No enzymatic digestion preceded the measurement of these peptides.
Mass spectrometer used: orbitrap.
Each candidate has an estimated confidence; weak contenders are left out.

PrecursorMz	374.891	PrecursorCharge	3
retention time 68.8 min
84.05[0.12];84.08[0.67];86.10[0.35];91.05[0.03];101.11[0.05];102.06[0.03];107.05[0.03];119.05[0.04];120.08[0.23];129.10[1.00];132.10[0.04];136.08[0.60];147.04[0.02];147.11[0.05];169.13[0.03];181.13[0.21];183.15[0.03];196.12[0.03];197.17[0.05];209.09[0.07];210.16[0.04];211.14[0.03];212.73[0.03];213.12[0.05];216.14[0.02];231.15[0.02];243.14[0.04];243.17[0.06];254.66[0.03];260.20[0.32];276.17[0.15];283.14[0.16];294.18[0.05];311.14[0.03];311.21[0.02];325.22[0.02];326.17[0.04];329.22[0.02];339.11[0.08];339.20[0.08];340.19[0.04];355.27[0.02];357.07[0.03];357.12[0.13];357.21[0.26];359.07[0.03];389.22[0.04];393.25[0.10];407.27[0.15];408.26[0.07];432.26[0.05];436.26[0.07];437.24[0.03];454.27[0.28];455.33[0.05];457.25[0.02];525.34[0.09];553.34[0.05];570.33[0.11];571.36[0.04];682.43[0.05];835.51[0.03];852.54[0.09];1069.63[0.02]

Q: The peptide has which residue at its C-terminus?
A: L/I, leucine or isoleucine.

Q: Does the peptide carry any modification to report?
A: No, nothing to report.

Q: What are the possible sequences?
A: KVEPVYFKI
Conf.: near certain

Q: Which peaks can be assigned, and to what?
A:
mz,ion
84.08,Imm-K-NH3
136.08,Imm-Y
86.10,Imm-L/I
260.20,y2
454.27,b4
357.21,b3
120.08,Imm-F
283.14,internal YF-CO
407.27,y3
276.17,internal FK
84.05,Imm-E-H2O
570.33,y4
525.34,a5
339.20,b3-H2O
436.26,b4-H2O
243.17,y2-NH3
553.34,b5
101.11,a1
132.10,y1
210.16,b2-H2O
326.17,internal VEP
340.19,b3-NH3
311.14,internal YF
102.06,Imm-E
437.24,b4-NH3
211.14,b2-NH3
329.22,a3

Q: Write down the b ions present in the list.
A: b3, b4 and b5.

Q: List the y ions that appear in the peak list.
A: y1, y2, y3 and y4.

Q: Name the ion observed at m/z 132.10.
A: mz=132.10; ion=y1; description=the last residue (I), charge 1+

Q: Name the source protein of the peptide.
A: Cytoglobin (CYGB, Q8WWM9), residues 118 to 126.